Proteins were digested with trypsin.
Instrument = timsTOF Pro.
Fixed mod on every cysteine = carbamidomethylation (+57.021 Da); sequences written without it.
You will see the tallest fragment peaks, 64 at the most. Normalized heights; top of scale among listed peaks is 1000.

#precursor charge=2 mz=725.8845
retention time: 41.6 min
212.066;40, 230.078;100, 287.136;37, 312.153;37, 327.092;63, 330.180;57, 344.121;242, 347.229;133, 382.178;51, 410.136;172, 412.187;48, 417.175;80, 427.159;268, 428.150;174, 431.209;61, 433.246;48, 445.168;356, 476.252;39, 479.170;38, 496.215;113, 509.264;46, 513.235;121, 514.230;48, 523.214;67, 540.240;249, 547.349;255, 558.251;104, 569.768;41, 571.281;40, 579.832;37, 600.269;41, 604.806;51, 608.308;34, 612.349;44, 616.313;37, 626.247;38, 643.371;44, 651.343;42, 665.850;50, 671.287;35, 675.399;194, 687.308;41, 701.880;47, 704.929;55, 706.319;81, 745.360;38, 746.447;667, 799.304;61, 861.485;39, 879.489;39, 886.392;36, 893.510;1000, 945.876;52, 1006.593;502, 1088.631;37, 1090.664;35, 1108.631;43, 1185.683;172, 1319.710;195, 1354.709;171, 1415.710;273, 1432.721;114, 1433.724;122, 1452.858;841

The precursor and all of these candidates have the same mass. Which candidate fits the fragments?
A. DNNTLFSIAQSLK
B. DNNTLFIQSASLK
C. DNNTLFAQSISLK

C, which is DNNTLFAQSISLK.

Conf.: firm, 99%
Explained peaks: y_3 at 347.23 | y_5 at 547.35 | y_6 at 675.40 | y_7 at 746.45 | y_8 at 893.51 | y_9 at 1006.59 | b_2 at 230.08 | b_3 at 344.12 | b_4 at 445.17 | b_5 at 558.25 | b_2-H2O at 212.07 | b_3-NH3 at 327.09 | b_4-H2O at 427.16 | b_5-H2O at 540.24 | b_6-H2O at 687.31 | a_4 at 417.18 | internal AQS at 287.14 | internal TLFA at 433.25 | internal NTLF at 476.25